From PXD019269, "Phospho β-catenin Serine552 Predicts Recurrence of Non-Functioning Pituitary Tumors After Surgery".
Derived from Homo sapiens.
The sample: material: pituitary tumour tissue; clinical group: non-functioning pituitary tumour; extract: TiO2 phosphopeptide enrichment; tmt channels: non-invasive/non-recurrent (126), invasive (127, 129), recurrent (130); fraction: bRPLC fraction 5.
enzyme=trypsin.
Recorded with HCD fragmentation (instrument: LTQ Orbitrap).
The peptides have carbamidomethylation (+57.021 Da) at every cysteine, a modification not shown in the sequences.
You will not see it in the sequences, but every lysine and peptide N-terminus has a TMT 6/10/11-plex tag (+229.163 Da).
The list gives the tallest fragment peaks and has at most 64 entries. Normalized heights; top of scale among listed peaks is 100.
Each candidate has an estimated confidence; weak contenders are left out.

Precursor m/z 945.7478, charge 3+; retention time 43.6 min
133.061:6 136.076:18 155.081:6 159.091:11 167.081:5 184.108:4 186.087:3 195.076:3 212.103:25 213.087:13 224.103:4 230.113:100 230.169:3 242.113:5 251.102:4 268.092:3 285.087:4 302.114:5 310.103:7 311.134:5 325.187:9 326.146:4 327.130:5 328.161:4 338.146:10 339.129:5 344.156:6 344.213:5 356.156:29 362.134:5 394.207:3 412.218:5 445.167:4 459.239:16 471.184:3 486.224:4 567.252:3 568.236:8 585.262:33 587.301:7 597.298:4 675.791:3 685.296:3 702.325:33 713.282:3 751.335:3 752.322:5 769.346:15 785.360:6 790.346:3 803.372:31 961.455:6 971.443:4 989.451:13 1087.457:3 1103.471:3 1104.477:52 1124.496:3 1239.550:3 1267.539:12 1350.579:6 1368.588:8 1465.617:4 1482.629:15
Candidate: NDQDTWDYTNPNLSGQGDPGSNPN
Chance of being right: 99%
Alternative assignments: none
Modified residues: only the fixed ones | Share of listed intensity explained: 84% | Bond coverage: 14 of 23 | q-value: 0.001 | Protein match: Heterogeneous nuclear ribonucleoprotein L (HNRNPL, P14866) | Species: Homo sapiens
Fragment assignments:
133.061: y(1)
136.076: imm(Y)
155.081: PG internal
159.091: imm(W)
186.087: GQ internal
212.103: y(2)-H2O
213.087: y(2)-NH3
224.103: PGS-H2O internal
230.113: y(2)
230.169: tag ion
242.113: PGS internal
302.114: WD internal
325.187: PNL internal
326.146: y(3)-H2O
327.130: y(3)-NH3
344.156: y(3)
344.213: b(1)
356.156: PGSN internal
412.218: PNLS internal
459.239: b(2)
471.184: y(5)-NH3
567.252: y(6)-H2O
568.236: y(6)-NH3
585.262: y(6)
587.301: b(3)
597.298: PNLSGQ internal
685.296: b(4)-NH3
702.325: b(4)
785.360: b(5)-H2O
803.372: b(5)
961.455: a(6)
971.443: b(6)-H2O
989.451: b(6)
1087.457: b(7)-NH3
1104.477: b(7)
1124.496: y(12)-H2O
1239.550: a(8)
1267.539: b(8)
1350.579: b(9)-H2O
1368.588: b(9)
1465.617: b(10)-NH3
1482.629: b(10)